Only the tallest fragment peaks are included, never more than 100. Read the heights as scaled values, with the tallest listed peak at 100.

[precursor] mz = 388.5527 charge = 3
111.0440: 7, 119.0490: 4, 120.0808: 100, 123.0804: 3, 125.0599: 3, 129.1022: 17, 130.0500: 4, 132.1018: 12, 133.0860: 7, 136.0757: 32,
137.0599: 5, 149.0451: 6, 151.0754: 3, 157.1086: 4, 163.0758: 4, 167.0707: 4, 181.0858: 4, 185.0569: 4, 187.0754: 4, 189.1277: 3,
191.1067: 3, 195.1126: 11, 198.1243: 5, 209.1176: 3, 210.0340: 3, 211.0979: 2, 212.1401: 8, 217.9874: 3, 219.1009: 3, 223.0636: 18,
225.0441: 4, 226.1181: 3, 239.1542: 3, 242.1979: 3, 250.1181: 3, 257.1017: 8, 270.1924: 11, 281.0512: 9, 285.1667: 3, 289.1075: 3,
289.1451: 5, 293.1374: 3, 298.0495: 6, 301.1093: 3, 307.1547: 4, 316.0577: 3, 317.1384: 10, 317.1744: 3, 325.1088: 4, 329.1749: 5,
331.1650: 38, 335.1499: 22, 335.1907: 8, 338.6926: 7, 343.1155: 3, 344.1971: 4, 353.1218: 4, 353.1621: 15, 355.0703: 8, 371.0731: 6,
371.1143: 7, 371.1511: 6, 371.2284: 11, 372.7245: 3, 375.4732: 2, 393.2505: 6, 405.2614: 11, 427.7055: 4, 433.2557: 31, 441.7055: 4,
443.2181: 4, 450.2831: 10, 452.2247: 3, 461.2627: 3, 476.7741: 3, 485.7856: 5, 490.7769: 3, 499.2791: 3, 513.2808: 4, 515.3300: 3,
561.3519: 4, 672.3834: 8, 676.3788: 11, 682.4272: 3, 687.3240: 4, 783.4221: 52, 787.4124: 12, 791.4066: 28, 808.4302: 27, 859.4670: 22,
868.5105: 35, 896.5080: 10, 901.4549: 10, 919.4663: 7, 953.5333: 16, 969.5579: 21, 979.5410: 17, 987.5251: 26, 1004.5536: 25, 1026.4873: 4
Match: RLYKDDQLL 0.99
Modified residues: none
Theoretical neutral mass: 1162.6346 Da
Mass error: +1.4 ppm
Intensity explained: 17%
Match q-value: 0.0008
Protein match: Elongin-B (ELOB, Q15370)
Protein positions: 43-51
Protein's organism: Homo sapiens
Measured neutral mass: 1162.636 Da
Peak identities: 132.1018 y1, 270.1924 b2, 433.2557 b3, 561.3519 b4, 676.3788 b5, 338.6926 b5^2, 791.4066 b6, 919.4663 b7, 901.4549 b7-18, 242.1979 a2, 405.2614 a3, 136.0757 imm(Y)

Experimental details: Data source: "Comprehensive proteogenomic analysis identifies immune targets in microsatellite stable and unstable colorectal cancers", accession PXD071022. The sample material stems from Homo sapiens. Sample details: material: primary tumor tissue (colon); clinical group: mucinous adenocarcinoma; extract: HLA class I peptides (W6/32 immunoprecipitation). The analysis was done without digesting the sample with a protease. The data come from Orbitrap Ascend.